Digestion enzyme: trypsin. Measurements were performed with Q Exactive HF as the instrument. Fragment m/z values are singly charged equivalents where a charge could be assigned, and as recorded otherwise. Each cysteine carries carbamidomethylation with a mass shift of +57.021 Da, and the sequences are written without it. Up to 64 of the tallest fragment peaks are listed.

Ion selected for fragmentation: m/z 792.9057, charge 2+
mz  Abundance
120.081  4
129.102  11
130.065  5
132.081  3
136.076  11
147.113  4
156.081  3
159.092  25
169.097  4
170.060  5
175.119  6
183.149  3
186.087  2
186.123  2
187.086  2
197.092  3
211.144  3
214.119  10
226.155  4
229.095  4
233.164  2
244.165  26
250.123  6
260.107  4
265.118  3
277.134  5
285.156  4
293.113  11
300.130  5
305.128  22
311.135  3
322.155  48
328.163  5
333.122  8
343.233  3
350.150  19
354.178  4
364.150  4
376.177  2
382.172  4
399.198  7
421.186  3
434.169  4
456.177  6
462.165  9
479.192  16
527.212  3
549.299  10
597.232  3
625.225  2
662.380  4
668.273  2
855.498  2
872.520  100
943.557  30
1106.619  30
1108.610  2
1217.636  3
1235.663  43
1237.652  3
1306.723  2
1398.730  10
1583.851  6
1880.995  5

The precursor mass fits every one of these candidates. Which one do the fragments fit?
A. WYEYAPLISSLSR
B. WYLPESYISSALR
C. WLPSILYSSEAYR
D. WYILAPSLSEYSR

Selected: A, WYEYAPLISSLSR.

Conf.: confident, 99%
Fragment annotation: 136.076 (imm. Y), 159.092 (imm. W), 169.097 (internal AP), 175.119 (y1+), 183.149 (internal PL-CO), 211.144 (internal PL), 265.118 (internal YE-CO), 293.113 (internal YE), 322.155 (a2+), 350.150 (b2+), 364.150 (internal EYA), 456.177 (internal YEY), 479.192 (b3+), 527.212 (internal YEYA), 549.299 (y5+), 662.380 (y6+), 855.498 (y8-NH3+), 872.520 (y8+), 943.557 (y9+), 1106.619 (y10+), 1235.663 (y11+), 1398.730 (y12+)